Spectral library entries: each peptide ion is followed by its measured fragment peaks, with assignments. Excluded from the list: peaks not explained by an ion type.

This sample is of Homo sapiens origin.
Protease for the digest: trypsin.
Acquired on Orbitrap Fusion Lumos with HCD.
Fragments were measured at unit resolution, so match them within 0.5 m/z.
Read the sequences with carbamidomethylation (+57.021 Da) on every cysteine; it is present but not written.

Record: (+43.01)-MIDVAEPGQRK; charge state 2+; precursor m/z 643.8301
	585.42 100 y5
	785.47 86 y7
	175.12 56 b1
	999.50 55 y9
	403.21 51 b3
	714.42 39 y6
	502.32 31 b4
	884.50 23 y8
	786.47 22 y7 M+1
	288.24 20 b2
	573.33 18 b5
	147.07 18 a1 or y1
	1000.49 17 y9 M+1
	586.41 16 y5 M+1
	556.88 16 y10(2+)
	634.85 16 precursor-H2O(2+)
	442.82 15 y8(2+)
	500.33 15 y9(2+)
	1112.62 13 y10
	828.45 13 a8
	129.13 12 y1-H2O
	568.38 11 y5-NH3
	285.18 10 y2-H2O
	715.45 9 y6 M+1
	503.28 7 b4 M+1
	474.29 7 a4
	697.37 7 y6-NH3
	885.47 6 y8 M+1
	1113.60 6 y10 M+1
	393.31 5 y7(2+)
	404.26 5 b3 M+1
	431.30 5 y3
Est. probability: 90%

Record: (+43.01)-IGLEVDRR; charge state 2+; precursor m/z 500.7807
	129.10 100 a1
	331.27 78 y2
	175.14 45 y1
	827.45 36 y7-NH3
	422.85 30 y7(2+)
	214.15 29 b2
	313.25 26 y2-H2O
	657.39 25 y5-NH3
	844.50 25 y7
	446.35 22 y3
	327.22 20 b3
	456.36 19 b4
	528.32 14 y4-NH3
	299.24 12 a3
	670.37 11 b6
	545.33 10 y4
	555.26 10 b5
	674.36 9 y5
Est. probability: 85%

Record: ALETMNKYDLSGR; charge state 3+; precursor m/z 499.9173
	157.10 100 a2 or y1-H2O
	657.78 54 y11(2+)
	710.40 49 y6
	185.14 47 b2
	592.80 39 y10(2+)
	547.31 29 y5
	432.31 26 y4
	319.19 19 y3
	711.35 18 y6 M+1
	693.38 16 y6-NH3
	542.31 15 y9(2+)
	952.49 15 y8
	838.44 13 y7
	953.44 11 y8 M+1
	175.11 11 y1
	215.11 11 y2-NH3
	136.09 10 immonium Y
	433.34 7 y4 M+1
	419.72 7 y7(2+)
	548.31 7 y5 M+1
	692.39 6 y6-H2O
	839.36 5 y7 M+1
	713.85 5 y12(2+)
Est. probability: 99%